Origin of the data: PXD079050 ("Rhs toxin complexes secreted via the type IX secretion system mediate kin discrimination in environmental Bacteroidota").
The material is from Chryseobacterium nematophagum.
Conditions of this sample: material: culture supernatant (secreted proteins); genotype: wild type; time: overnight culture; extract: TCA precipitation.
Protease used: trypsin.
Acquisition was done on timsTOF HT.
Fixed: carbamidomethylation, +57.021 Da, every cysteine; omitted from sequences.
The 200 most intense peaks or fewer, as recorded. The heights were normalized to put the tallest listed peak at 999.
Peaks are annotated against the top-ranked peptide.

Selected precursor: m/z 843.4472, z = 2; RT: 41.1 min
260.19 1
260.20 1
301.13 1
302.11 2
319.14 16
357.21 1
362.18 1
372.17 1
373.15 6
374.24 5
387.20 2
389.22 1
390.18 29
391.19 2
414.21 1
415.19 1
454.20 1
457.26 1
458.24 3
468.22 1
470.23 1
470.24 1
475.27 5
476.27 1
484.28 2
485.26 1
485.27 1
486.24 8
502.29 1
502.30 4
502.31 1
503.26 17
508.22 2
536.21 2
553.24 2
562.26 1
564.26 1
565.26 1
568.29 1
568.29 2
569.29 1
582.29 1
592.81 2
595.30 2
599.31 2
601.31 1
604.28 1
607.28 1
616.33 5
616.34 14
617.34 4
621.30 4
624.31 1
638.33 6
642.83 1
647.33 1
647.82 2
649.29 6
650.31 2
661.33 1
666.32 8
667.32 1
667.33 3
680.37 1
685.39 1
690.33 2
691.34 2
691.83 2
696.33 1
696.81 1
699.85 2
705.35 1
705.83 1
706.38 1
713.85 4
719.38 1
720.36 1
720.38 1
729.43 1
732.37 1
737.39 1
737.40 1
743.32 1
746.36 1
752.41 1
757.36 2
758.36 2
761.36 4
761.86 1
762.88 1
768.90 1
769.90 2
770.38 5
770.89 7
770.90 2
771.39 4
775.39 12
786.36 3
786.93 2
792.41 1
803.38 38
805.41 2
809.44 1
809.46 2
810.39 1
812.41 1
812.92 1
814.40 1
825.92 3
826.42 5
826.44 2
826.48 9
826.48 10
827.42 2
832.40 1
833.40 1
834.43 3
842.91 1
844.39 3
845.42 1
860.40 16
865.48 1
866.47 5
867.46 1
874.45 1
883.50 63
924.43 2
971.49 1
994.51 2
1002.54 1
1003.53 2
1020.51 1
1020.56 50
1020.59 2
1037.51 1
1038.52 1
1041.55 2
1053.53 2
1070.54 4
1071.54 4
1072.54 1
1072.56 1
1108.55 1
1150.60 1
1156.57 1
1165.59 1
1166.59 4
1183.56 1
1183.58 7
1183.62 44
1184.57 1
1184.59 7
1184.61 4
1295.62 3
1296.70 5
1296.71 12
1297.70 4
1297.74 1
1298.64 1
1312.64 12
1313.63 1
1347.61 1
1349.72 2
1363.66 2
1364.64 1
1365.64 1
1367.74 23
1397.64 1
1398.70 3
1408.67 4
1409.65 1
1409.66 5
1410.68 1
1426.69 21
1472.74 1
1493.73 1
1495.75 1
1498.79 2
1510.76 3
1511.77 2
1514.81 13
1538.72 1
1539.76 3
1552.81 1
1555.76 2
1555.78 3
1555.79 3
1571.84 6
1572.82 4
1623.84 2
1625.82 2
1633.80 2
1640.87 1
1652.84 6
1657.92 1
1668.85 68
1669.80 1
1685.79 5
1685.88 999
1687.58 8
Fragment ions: y2 +LK 260.20, y3 +N 374.24, y4 +Q 502.30, y5 +N 616.34, y6 +I 729.43, y7 +P 826.48, y8 +G 883.50, y9 +H 1020.56, y10 +Y 1183.62, y11 +I 1296.71, y12 +A 1367.74, y13 +F 1514.81, y14 +G 1571.84, b3 +NGF 319.14, b4 +A 390.18, b5 +I 503.26, b6 +Y 666.32, b7 +H 803.38, b8 +G 860.40, b10 +PI 1070.54, b12 +NQ 1312.64, b13 +N 1426.69, b13(2+) 713.85, b14 +L 1539.76, b14(2+) 770.38, y3-17 357.21, y4-17 485.27, y5-17 599.31, y7-17 809.46, y8-17 866.47, y9-17 1003.53, b3-18 301.13, b3-17 302.11, b4-18 372.17, b4-17 373.15, b5-17 486.24, b6-17 649.29, b7-17 786.36, b9-18(2+) 470.23, b12-17 1295.62, b12-18(2+) 647.82, b13-18 1408.67, b13-17 1409.66, a5 475.27, a6 638.33, a7 775.39, a13 1398.70, a14 1511.77, prec-18(2+) 834.43, prec 1685.88, int(GFAI) 389.22, int(IYH) 414.21, int(PINQNL) 680.37, a5 13C 476.27, b6 13C 667.32, b6 13C 667.33, b14(2+) 13C 770.89, b14(2+) 13C2 771.39, b10 13C 1071.54, b10 13C2 1072.54, y10 13C 1184.61
Candidate sequences:
- NGFAIYHGPINQNLK | almost certain, 99%
Chemical formula: C77H116N22O21
Calculated mass: 1684.8685 Da
Bonds covered: 14 of 14
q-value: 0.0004